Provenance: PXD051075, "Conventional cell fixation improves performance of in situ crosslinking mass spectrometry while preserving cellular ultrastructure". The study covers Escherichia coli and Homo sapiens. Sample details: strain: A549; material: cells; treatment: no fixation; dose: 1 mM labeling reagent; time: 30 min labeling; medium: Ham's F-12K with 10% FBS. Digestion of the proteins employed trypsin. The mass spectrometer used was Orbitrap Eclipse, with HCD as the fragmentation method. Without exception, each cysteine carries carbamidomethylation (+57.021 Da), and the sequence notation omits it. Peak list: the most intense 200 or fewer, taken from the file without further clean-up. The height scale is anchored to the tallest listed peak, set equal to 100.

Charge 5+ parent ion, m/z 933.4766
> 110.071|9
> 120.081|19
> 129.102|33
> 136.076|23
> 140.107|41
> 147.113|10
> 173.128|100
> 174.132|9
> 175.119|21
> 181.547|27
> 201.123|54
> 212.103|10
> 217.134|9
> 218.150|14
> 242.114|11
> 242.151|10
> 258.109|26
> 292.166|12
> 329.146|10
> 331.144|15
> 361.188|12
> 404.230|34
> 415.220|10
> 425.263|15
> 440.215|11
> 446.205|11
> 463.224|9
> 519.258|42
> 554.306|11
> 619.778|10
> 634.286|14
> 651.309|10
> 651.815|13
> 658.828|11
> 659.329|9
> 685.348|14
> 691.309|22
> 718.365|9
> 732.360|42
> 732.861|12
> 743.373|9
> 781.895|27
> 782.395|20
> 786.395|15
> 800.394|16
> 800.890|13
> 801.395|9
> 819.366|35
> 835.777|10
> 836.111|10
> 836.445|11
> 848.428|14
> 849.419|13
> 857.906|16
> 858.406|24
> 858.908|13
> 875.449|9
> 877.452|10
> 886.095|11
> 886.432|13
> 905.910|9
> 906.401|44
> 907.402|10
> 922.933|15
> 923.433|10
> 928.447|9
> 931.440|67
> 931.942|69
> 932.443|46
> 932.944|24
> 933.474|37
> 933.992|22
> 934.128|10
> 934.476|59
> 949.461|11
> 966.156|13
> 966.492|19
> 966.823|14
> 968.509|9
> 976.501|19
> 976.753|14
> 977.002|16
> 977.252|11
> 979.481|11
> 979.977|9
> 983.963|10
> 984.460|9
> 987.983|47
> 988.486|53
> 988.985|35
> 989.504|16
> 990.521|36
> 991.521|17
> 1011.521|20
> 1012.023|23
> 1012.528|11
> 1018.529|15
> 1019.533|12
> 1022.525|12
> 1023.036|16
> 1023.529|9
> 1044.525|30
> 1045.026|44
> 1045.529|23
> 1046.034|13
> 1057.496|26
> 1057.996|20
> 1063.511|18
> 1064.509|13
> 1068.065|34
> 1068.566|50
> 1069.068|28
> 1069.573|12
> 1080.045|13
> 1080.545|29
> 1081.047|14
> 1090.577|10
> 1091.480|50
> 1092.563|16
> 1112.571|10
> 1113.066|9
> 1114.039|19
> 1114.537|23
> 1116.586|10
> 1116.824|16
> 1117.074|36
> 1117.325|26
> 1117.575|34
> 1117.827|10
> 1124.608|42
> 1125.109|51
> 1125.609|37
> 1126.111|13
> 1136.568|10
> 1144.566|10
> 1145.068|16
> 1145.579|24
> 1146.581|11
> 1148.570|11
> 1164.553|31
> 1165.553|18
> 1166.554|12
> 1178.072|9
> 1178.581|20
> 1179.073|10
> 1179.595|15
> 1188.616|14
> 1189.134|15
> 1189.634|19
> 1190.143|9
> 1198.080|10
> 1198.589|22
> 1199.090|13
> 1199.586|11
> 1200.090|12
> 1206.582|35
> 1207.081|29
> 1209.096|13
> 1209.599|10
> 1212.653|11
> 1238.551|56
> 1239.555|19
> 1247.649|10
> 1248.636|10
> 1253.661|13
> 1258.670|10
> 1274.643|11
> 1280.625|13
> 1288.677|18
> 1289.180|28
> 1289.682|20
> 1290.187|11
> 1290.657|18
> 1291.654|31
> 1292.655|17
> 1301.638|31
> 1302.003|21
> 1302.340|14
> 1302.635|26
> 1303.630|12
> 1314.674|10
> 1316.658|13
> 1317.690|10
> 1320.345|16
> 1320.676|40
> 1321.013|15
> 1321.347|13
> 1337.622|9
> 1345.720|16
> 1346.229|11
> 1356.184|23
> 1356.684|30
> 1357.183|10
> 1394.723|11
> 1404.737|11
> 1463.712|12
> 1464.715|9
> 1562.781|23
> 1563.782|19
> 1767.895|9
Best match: SIVDYKPNLDLLEQQHQLIQEALIFDNK[Propionyl]HTNYTMEHIR, probability 85% / another sequence or form, probability 15%
Mods: propionylation on K28
Calculated mass: 4662.3541 Da
Precursor mass error: -1.6 ppm
Intensity explained: 40%
Protein: Alpha-actinin-4 (ACTN4, O43707)
Position in protein: 696-733
Protein's organism: Homo sapiens
Measured neutral mass: 4662.347 Da
Stretches of unproven order: S1-I2, V3-D4, Y5-L11, L12-Q17, H36-I37
Matched peaks: 110.071: H immonium; 120.081: F immonium; 136.076: Y immonium; 173.128: a2; 174.132: a2+i; 175.119: y1; 201.123: b2; 329.146: int. QEA; 415.220: b4; 425.263: y3; 440.215: int. PNLD; 554.306: y4; 651.309: y10²⁺; 651.815: y10²⁺+i; 685.348: y5; 743.373: y11²⁺; 786.395: y6; 800.394: y12²⁺; 800.890: y12²⁺+i; 801.395: y12²⁺+2i; 835.777: b21³⁺; 836.111: b21³⁺+i; 836.445: b21³⁺+2i; 857.906: y13²⁺; 858.406: y13²⁺+i; 858.908: y13²⁺+2i; 922.933: y14-NH3²⁺; 923.433: y14-NH3²⁺+i; 931.440: y14²⁺; 931.942: y14²⁺+i; 932.443: y14²⁺+2i; 932.944: y14²⁺+3i; 949.461: y7; 987.983: y15²⁺; 988.486: y15²⁺+i; 988.985: y15²⁺+2i; 1011.521: b17²⁺; 1012.023: b17²⁺+i; 1012.528: b17²⁺+2i; 1044.525: y16²⁺; 1045.026: y16²⁺+i; 1045.529: y16²⁺+2i; 1046.034: y16²⁺+3i; 1063.511: y8; 1064.509: y8+i; 1068.065: b18²⁺; 1068.566: b18²⁺+i; 1069.068: b18²⁺+2i; 1069.573: b18²⁺+3i; 1080.045: y17²⁺; 1080.545: y17²⁺+i; 1081.047: y17²⁺+2i; 1124.608: b19²⁺; 1125.109: b19²⁺+i; 1125.609: b19²⁺+2i; 1126.111: b19²⁺+3i; 1144.566: y18²⁺; 1145.068: y18²⁺+i; 1145.579: y18²⁺+2i; 1164.553: y9; 1165.553: y9+i; 1166.554: y9+2i; 1258.670: b11; 1288.677: b22²⁺; 1289.180: b22²⁺+i; 1289.682: b22²⁺+2i; 1290.187: b22²⁺+3i